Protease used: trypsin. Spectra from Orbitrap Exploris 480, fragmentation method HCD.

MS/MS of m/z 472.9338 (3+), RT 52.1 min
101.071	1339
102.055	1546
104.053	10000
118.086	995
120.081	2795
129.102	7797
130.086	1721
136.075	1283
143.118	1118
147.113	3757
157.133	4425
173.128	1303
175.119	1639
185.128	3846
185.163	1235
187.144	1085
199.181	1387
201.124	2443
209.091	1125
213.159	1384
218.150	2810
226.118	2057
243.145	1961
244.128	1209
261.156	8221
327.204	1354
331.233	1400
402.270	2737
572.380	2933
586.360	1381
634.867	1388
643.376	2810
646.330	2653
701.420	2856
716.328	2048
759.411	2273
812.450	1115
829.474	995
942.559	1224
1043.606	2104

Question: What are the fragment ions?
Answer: y1 +K at 147.113; y2 +A at 218.150; y3 +L at 331.233; y4 +A at 402.270; y6 +GI at 572.380; y7 +E at 701.420; y8 +Q at 829.474; y9 +L at 942.559; y10 +T at 1043.606; y11 2+ +K at 586.360; y12 2+ +N at 643.376; y1-H2O at 129.102; y1-NH3 at 130.086; y2-NH3 at 201.124; y8-NH3 at 812.450; y12-NH3 2+ at 634.867; internal IA-CO at 157.133; internal IA at 185.128; internal NK at 243.145; immonium Q at 101.071; immonium E at 102.055; immonium M at 104.053

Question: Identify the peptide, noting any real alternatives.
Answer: MNKTLQEGIALAK [99%]

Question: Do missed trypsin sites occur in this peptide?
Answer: 1 (after K3).

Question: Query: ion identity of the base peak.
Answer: The signal at m/z 104.053 is annotated immonium M: the immonium ion of methionine.

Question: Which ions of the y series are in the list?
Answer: y1, y2, y3, y4, y6, y7, y8, y9, y10, y11 and y12.

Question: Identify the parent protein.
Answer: Triosephosphate isomerase (tpiA, Q8A0U2, Bacteroides thetaiotaomicron), residues 12 to 24; the same sequence is also encoded elsewhere (other genes: 2).